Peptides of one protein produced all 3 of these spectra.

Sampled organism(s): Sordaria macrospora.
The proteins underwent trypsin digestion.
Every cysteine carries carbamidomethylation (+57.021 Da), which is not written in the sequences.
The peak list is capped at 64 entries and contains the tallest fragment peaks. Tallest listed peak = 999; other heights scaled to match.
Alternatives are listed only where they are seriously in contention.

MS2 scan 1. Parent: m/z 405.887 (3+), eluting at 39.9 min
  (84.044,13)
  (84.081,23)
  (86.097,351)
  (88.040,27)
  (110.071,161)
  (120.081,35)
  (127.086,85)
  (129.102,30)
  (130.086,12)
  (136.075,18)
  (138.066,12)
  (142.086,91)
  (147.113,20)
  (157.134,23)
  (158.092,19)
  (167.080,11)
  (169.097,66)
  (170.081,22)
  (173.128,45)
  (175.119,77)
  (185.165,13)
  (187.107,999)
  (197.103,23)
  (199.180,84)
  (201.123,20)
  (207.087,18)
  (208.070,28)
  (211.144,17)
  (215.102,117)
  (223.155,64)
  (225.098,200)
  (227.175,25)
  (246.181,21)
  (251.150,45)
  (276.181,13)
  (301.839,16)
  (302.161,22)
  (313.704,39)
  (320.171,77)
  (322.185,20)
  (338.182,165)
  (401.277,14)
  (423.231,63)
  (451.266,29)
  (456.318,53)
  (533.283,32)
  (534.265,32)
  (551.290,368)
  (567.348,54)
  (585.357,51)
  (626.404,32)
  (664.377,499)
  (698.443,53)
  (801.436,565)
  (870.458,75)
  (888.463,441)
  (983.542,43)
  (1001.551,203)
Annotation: 84.04 imm(Q-17) | 86.10 imm(L/I) | 88.04 a(1) | 110.07 imm(H) | 120.08 imm(F) | 158.09 y(1)-17 | 173.13 int IS-28 | 175.12 y(1) | 187.11 a(2) | 197.10 int SH-28 | 201.12 int IS | 207.09 int SH-18 | 215.10 b(2) | 223.16 int HI-28 | 225.10 int SH | 251.15 int HI | 320.17 int ISH-18 | 322.19 y(2) | 338.18 int ISH | 423.23 y(3) | 451.27 int ISHI | 533.28 y(4)-18 | 534.27 b(5)-18 | 551.29 y(4) | 664.38 y(5) | 801.44 y(6) | 870.46 y(7)-18 | 888.46 y(7) | 983.54 y(8)-18 | 1001.55 y(8)
Top candidate: DVISHIQTFR (prob. 99%)

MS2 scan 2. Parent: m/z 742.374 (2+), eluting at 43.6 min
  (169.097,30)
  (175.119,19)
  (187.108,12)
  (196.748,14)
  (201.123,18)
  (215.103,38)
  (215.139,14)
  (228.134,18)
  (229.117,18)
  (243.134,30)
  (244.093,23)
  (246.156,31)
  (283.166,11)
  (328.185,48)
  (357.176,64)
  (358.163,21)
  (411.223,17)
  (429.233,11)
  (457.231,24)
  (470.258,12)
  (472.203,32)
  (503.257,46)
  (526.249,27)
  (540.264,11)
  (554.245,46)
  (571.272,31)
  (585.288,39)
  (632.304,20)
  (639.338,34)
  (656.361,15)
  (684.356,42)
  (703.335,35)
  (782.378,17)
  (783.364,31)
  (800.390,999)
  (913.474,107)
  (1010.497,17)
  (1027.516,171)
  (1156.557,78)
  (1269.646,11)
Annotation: 169.10 int PA | 175.12 y(1) | 187.11 a(2) | 201.12 int DL-28 | 215.10 b(2) | 215.14 int LE-28 | 228.13 int NL | 229.12 int DL | 243.13 int LE | 244.09 int EN | 246.16 y(2) | 328.19 b(3) | 357.18 int LEN | 358.16 int DLE | 411.22 int LPAE | 429.23 a(4) | 457.23 b(4) | 470.26 int LENL | 472.20 int DLEN | 503.26 y(4) | 554.25 b(5)-17 | 571.27 b(5) | 632.30 y(5) | 656.36 a(6) | 684.36 b(6) | 703.34 y(6) | 782.38 y(7)-18 | 783.36 y(7)-17 | 800.39 y(7) | 913.47 y(8) | 1010.50 y(9)-17 | 1027.52 y(9) | 1156.56 y(10) | 1269.65 y(11)
Top candidate: VDLENLPAEQEAR (prob. 99%)

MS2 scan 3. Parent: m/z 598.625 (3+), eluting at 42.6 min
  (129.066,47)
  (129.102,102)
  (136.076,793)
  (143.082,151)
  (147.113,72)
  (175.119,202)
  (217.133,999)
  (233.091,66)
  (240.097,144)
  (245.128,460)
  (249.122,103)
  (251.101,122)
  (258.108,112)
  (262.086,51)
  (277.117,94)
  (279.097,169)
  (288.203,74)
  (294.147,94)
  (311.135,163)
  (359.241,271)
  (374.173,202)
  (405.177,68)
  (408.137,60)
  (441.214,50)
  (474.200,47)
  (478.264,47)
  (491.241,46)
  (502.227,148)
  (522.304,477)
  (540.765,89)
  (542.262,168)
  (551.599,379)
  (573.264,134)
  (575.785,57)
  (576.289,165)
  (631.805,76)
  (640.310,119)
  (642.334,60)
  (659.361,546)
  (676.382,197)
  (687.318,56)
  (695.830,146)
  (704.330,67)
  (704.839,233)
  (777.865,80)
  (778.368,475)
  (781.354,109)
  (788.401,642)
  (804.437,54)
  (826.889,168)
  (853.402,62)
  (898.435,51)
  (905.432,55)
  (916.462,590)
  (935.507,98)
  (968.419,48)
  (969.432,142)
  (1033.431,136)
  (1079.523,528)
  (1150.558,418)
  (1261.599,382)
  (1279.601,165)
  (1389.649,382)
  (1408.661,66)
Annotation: 136.08 imm(Y) | 143.08 b(2) | 175.12 y(1) | 217.13 int PF-28 | 240.10 int EQ-18 | 245.13 int PF | 249.12 int FE-28 | 258.11 int EQ | 277.12 int FE | 288.20 y(2) | 359.24 y(3) | 374.17 int PFE | 405.18 int FEQ | 502.23 int PFEQ | 522.30 y(4) | 573.26 int PFEQA | 575.79 y(9)^2 | 642.33 y(5)-17 | 659.36 y(5) | 695.83 y(11)-17^2 | 704.33 y(11)^2 | 777.87 y(12)^2 | 788.40 y(6) | 853.40 y(14)-17^2 | 916.46 y(7) | 1079.52 y(8) | 1150.56 y(9) | 1261.60 y(10)-17 | 1389.65 y(11)-18
Top candidate: AAPFEQAYQEHYALR (prob. 98%)

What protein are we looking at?
Arp2/3 complex 34 kDa subunit (SMACR_00432, A0A8S8ZUI1).

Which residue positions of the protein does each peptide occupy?
VDLENLPAEQEAR (93-105), AAPFEQAYQEHYALR (121-135), DVISHIQTFR (257-266).

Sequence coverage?
Of 319 residues, they cover 38 (12%).